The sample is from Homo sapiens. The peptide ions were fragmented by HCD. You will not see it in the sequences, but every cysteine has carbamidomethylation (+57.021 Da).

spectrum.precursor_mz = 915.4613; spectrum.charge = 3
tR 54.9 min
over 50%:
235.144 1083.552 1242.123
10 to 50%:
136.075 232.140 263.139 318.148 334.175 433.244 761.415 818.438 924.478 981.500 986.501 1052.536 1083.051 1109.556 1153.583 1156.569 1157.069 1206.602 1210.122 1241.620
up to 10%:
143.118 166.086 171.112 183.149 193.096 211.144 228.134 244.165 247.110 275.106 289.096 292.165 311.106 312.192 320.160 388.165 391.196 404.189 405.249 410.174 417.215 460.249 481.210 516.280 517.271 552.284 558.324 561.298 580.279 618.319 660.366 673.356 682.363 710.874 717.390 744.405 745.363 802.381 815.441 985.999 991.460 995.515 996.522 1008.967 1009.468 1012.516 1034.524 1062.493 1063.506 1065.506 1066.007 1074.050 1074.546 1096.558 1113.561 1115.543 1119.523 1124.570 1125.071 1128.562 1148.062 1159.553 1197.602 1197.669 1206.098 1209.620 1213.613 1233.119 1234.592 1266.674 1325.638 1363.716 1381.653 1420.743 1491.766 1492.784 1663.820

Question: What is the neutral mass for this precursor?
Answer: Neutral mass: 2743.362 Da; formula: (m/z − 1.00728) × 3.

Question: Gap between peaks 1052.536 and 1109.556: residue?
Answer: Observed difference: 57.020. Matching residue: glycine (G). Residue mass: 57.021.

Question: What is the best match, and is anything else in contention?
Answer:
#1 YVAVM(ox)PPHIGDQPLTGAYTVTLDGRG (prob. 0.98)

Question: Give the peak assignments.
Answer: [(136.075, "imm Y"), (143.118, "internal VA-CO"), (171.112, "internal VA"), (183.149, "internal PL-CO"), (211.144, "internal PL"), (232.140, "y2"), (235.144, "a2"), (247.110, "internal VM(ox)"), (263.139, "b2"), (312.192, "internal PLT"), (318.148, "internal AVM(ox)"), (334.175, "b3"), (404.189, "y4"), (405.249, "a4"), (417.215, "internal VAVM(ox)"), (433.244, "b4"), (516.280, "b5-CH4SO"), (517.271, "y5"), (552.284, "a5"), (580.279, "b5"), (618.319, "y6"), (710.874, "y14 2+"), (717.390, "y7"), (818.438, "y8"), (981.500, "y9"), (985.999, "y19 2+"), (986.501, "y19 2+ isotope"), (1034.524, "y20 2+"), (1052.536, "y10"), (1074.050, "y21-H2O 2+"), (1074.546, "y21-NH3 2+"), (1083.051, "y21 2+"), (1083.552, "y21 2+ isotope"), (1109.556, "y11"), (1124.570, "y22-CH4SO 2+"), (1125.071, "y22-CH4SO 2+ isotope"), (1148.062, "y22-NH3 2+"), (1156.569, "y22 2+"), (1157.069, "y22 2+ isotope"), (1206.098, "y23 2+"), (1206.602, "y23 2+ isotope"), (1209.620, "y24-CH4SO 2+"), (1233.119, "y24-NH3 2+"), (1241.620, "y24 2+"), (1242.123, "y24 2+ isotope"), (1420.743, "y14"), (1663.820, "y16")]

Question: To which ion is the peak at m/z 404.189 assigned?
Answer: Ion: y4. m/z: 404.189. Corresponds to the last 4 residues (DGRG), charge 1+.

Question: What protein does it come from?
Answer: Flavin reductase (NADPH) (BLVRB, P30043), residues 146 to 171.

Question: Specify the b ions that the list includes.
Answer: b2, b3, b4 and b5.